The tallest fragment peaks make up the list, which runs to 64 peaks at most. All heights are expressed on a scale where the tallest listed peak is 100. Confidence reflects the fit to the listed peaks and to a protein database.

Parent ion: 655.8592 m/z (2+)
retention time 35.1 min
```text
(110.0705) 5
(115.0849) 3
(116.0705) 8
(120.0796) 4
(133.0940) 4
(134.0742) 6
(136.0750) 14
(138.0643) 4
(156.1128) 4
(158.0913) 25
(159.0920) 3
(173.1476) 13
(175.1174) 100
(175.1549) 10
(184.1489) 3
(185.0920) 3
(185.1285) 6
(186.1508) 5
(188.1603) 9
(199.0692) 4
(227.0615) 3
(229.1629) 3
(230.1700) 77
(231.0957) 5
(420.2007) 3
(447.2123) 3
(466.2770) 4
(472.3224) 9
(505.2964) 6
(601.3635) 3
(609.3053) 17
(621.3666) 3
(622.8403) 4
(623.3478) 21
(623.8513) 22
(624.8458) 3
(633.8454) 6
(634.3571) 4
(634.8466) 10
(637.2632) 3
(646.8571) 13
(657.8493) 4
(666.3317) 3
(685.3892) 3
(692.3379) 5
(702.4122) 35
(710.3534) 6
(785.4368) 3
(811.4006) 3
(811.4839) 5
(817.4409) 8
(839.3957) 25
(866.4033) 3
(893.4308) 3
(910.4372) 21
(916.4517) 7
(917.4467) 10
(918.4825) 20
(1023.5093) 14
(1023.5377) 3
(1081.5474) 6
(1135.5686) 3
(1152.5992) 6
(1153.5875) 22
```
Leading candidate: (tmt)-YTDTEALLR (prob. 99%)
Modifications: a TMT 6/10/11-plex tag on the N-terminus
Molecular formula: C55[13C]4H96N13[15N]O19
Calculated monoisotopic mass: 1309.7081 Da
Share of listed intensity explained: 61%
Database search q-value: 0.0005
Protein: Uncharacterized protein (HaLaN_04803, A0A699YK20)
Order taken from the database: none
Peak identities: {"y1": 175.1174, "y4": 472.3224, "y5": 601.3635, "y6": 702.4122, "y7": 817.4409, "y8": 918.4825, "b3": 609.3053, "b4": 710.3534, "b5": 839.3957, "b6": 910.4372, "b7": 1023.5093, "y1-NH3": 158.0913, "y6-NH3": 685.3892, "b4-H2O": 692.3379, "a5": 811.4006, "prec-H2O++": 646.8571, "int(AL)": 185.1285, "int(TE)": 231.0957, "immonium Y": 136.0750, "tag ion": 230.1700}

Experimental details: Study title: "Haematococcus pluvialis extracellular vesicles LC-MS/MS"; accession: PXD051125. Sample details: organism: Haematococcus pluvialis; material: extracellular vesicles from culture medium; treatment: high light (350 µmol/m2/s) and sodium acetate (45 mM) stress; extract: exosome protein extraction kit, tryptic peptides; method: TMT labelling, HPLC fractionation, LC-MS/MS. Proteins were proteolysed with trypsin.